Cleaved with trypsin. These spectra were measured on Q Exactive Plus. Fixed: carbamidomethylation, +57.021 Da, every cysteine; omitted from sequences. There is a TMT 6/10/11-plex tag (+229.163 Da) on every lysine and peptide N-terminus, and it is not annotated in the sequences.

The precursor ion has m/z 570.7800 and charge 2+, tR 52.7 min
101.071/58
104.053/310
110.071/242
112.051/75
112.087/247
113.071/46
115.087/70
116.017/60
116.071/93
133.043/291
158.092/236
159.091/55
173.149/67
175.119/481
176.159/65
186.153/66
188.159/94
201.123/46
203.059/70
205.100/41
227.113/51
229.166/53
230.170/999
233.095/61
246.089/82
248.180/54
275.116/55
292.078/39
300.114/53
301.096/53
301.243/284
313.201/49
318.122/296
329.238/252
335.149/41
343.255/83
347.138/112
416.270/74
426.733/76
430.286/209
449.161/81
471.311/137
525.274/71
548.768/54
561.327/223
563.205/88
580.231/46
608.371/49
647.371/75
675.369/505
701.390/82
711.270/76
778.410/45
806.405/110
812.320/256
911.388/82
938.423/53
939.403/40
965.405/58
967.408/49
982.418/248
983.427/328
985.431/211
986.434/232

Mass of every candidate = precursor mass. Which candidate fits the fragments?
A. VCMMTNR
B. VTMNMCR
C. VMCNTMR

B.

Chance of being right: 0.99
Fragment annotation:
104.053,imm M
112.087,imm R-NH3
133.043,imm C(cam)
158.092,y(1)-NH3
175.119,y(1)
230.170,tag ion
301.243,a(1)
318.122,y(2)-NH3
329.238,b(1)
335.149,y(2)
347.138,int. TMN
430.286,b(2)
449.161,y(3)-NH3
561.327,b(3)
563.205,y(4)-NH3
580.231,y(4)
647.371,a(4)
675.369,b(4)
711.270,y(5)
778.410,a(5)
806.405,b(5)
812.320,y(6)